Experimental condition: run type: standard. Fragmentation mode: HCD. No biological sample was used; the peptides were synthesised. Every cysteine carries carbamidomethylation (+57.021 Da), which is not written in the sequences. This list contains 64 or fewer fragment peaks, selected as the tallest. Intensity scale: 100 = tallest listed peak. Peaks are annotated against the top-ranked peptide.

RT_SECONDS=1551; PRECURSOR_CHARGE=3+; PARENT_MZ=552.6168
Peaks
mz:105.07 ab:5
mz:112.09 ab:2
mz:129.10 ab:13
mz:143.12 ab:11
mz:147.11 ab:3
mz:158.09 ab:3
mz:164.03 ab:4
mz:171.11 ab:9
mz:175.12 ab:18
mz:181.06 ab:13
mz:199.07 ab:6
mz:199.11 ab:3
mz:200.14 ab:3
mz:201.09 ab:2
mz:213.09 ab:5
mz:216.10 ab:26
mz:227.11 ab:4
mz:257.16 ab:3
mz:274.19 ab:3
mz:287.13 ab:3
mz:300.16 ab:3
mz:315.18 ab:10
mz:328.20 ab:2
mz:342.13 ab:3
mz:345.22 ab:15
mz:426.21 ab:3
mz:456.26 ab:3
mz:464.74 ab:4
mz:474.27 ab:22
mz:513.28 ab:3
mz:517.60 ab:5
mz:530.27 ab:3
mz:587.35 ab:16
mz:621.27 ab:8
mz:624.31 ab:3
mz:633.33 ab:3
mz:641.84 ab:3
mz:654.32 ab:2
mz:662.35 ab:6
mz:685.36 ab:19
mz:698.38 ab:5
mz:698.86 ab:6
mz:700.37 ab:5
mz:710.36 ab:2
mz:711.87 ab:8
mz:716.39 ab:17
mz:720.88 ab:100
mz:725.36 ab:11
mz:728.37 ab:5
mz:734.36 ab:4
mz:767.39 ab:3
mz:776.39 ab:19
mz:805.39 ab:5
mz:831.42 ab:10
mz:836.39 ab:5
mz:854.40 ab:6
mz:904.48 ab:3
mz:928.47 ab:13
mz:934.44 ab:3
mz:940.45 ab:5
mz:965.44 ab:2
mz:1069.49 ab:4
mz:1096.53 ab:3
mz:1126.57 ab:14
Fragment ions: 175.12 -> y1; 274.19 -> y2; 345.22 -> y3; 474.27 -> y4; 587.35 -> y5; 716.39 -> y6; 831.42 -> y7; 928.47 -> y8; 464.74 -> y8++; 1126.57 -> y10; 641.84 -> y11++; 685.36 -> y12++; 720.88 -> y13++; 216.10 -> b2; 287.13 -> b3; 530.27 -> b5; 728.37 -> b7; 940.45 -> b9; 1069.49 -> b10; 158.09 -> y1-NH3; 257.16 -> y2-NH3; 328.20 -> y3-NH3; 456.26 -> y4-H2O; 698.38 -> y6-H2O; 633.33 -> y11-NH3++; 711.87 -> y13-H2O++; 776.39 -> y14-NH3++; 199.07 -> b2-NH3; 710.36 -> b7-H2O; 700.37 -> a7; 143.12 -> internal AV-CO; 171.11 -> internal AV; 199.11 -> internal PT; 201.09 -> internal EA; 213.09 -> internal PD; 300.16 -> internal EAV; 315.18 -> internal ASR; 342.13 -> internal PDE; 112.09 -> immonium R-NH3
Proposed peptides:
- SQASRPTPDELEAVR, 99%
Molecular formula: C68H114N22O26
Precursor error: +0.7 ppm
Backbone bonds with an ion: 12 of 14
Precursor neutral mass: 1654.829 Da
Order not fixed by the main ion series: S1-Q2, P6-T7